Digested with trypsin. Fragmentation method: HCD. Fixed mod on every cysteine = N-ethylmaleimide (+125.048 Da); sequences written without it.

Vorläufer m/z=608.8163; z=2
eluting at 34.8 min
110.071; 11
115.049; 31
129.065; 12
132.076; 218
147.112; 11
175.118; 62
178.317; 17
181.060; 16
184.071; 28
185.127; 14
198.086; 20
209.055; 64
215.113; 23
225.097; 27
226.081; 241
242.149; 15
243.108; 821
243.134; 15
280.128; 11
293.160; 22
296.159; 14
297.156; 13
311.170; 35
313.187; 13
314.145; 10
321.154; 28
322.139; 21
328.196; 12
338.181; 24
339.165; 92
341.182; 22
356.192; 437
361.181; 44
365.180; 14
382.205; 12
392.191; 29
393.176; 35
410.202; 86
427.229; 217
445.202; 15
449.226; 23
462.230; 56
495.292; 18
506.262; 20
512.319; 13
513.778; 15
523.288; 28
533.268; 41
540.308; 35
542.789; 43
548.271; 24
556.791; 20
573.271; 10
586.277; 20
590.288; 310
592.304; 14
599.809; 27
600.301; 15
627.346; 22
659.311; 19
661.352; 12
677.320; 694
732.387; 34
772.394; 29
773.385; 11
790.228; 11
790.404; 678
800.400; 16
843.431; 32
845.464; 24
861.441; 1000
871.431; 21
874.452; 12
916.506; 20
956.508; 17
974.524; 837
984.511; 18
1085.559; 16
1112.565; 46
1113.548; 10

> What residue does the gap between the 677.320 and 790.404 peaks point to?
The gap comes to 113.084. The residue that fits is leucine or isoleucine (L/I), residue mass 113.084.

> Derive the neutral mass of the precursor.
It comes to 1215.618 Da, via (m/z − 1.00728) × 2.

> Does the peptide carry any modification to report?
No.

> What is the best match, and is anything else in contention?
- NQLALSGATGER	99%

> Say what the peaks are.
  861.441 y9
  974.524 y10
  243.108 b2
  677.320 y7
  790.404 y8
  356.192 b3
  590.288 y6
  226.081 b2-NH3
  427.229 b4
  339.165 y7(2+)
  410.202 b4-NH3
  175.118 y1
  462.230 y4
  361.181 y3
  542.789 y11-H2O(2+)
  533.268 y5
  540.308 b5
  843.431 y9-H2O
  772.394 y8-H2O
  523.288 b5-NH3
  225.097 b2-H2O
  599.809 p-H2O(2+)
  338.181 b3-H2O
  215.113 a2
  627.346 b6
  659.311 y7-H2O
  956.508 y10-H2O
  1085.559 y11-NH3
  600.301 p-NH3(2+)
  242.149 int QL
  445.202 y4-NH3
  185.127 int LA
  512.319 a5
  313.187 int QLA
  328.196 a3
  129.065 int GA

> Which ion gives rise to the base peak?
Identity of m/z 861.441: y9 - the last 9 residues (ALSGATGER), charge 1+.